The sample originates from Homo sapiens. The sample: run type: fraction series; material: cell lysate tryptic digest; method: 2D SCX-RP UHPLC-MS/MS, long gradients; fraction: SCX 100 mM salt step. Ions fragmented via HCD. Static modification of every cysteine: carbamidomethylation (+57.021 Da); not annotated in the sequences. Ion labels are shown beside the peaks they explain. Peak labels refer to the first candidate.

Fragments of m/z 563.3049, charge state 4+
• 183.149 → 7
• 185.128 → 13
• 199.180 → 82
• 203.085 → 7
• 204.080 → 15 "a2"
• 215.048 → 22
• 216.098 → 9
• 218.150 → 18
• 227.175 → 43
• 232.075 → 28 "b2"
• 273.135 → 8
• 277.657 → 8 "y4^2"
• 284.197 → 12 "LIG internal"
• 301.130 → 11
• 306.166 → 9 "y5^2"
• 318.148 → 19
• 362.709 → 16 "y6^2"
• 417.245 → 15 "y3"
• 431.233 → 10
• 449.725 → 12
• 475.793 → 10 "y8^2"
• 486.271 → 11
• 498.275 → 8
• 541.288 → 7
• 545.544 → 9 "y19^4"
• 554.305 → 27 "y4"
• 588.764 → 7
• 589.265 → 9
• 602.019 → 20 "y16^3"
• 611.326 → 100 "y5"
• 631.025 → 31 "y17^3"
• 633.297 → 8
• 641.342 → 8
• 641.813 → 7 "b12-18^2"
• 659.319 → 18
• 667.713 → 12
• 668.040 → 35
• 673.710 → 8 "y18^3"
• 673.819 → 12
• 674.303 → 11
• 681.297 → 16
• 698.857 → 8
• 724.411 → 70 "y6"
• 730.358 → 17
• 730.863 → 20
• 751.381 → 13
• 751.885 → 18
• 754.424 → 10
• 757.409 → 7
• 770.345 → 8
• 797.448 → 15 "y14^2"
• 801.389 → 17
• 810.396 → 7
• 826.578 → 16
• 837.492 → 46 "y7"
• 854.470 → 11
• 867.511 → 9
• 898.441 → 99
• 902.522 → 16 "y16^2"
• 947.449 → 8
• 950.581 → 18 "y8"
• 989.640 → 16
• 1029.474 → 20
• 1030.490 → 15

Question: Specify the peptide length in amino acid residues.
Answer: It contains 20 residues.

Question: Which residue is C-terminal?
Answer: It is arginine (R).

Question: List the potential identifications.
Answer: ACQSPLGKEDTLLLIGHLER (secure)